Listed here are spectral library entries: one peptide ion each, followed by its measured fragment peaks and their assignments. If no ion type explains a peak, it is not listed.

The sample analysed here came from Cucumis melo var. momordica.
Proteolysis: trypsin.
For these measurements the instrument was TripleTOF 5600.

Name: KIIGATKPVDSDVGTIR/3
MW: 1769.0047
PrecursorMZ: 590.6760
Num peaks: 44
101.107 3 a1
169.134 4 b3-H2O++
175.120 4 y1
199.182 1 II-CO internal
212.140 1 TK-H2O internal
214.194 2 a2
224.175 2 b2-H2O
225.159 2 b2-NH3
227.174 1 II internal
230.148 7 TK internal
242.184 6 b2
284.197 1 IIG internal
312.157 1 PVD internal
327.281 2 a3
337.258 2 b3-H2O
338.248 2 b3-NH3
343.199 5 IGAT internal
355.268 4 b3
446.273 7 y4
455.334 2 a5
483.328 3 b5
514.217 2 PVDSD internal
545.341 9 y5
566.364 2 b6-H2O
584.372 4 b6
585.006 2 p-NH3+++
613.342 1 b12++
644.340 1 y12++
660.367 6 y6
694.459 1 b7-H2O
712.476 8 b7
747.405 11 y7
862.430 26 y8
961.492 11 y9
1023.616 1 b10
1040.534 3 y10-H2O
1058.547 100 y10
1186.648 7 y11
1287.686 2 y12
1415.742 30 y14
1510.824 3 y15-H2O
1528.835 44 y15
1641.916 21 y16
1770.016 38 p
How sure: firm

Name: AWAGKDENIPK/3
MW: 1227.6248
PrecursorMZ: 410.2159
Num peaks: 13
159.094 5 imm. W
230.130 46 a2
244.167 45 y2
258.124 16 b2
372.184 5 AGKD internal
600.326 7 y5
697.358 5 y6-H2O
715.367 22 y6
843.443 7 y7
872.385 7 b8
900.485 23 y8
971.509 100 y9
1157.589 21 y10
How sure: firm

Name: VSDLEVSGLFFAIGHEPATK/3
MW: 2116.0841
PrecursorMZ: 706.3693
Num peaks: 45
120.081 12 imm. F
147.114 4 y1
159.111 28 a2
187.108 18 b2
201.124 35 DL-CO internal
203.068 5 SD internal
229.119 17 DL internal
243.134 13 LE internal
248.158 10 y2
284.122 45 b3-H2O
302.134 47 b3
316.150 15 SDL internal
357.217 8 VSGL internal
358.159 12 DLE internal
387.221 17 a4
415.219 6 b4
416.253 45 y4
429.233 5 LEVS internal
445.194 20 SDLE internal
457.233 7 DLEV internal
526.250 10 b5-H2O
527.280 8 y5-H2O
544.266 21 b5
545.294 18 y5
609.318 5 y11++
643.325 7 b6
682.353 10 y6
712.355 5 b7-H2O
739.376 67 y7
787.426 40 y15++
851.959 5 y16++
852.453 60 y8
923.493 61 y9
1000.525 5 y19-H2O++
1052.567 4 y10-H2O
1070.564 37 y10
1200.602 3 y11-NH3
1217.633 94 y11
1387.735 9 y13
1388.737 9 y13 isotope
1456.768 3 y14-H2O
1474.762 100 y14
1684.873 9 y16-H2O
1931.003 18 y18
2018.030 20 y19
How sure: firm

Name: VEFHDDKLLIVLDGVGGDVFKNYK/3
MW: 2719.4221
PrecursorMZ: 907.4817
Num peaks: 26
120.081 30 imm. F
136.075 18 imm. Y
201.127 12 a2
229.123 9 b2
424.224 18 y3
514.256 10 y9++
535.279 15 y4-NH3
697.360 7 y13-H2O++
699.383 20 y5
743.297 12 b6
755.893 9 y14++
798.448 23 y6
871.388 20 b7
966.461 15 b8-H2O
970.506 26 y8
984.494 16 b8
1027.516 100 y9
1097.564 24 b9
1126.592 11 y10
1183.608 29 y11
1210.652 12 b10
1281.634 10 y12-NH3
1298.642 98 y12
1309.721 19 b11
1411.733 66 y13
1537.797 12 b13
How sure: firm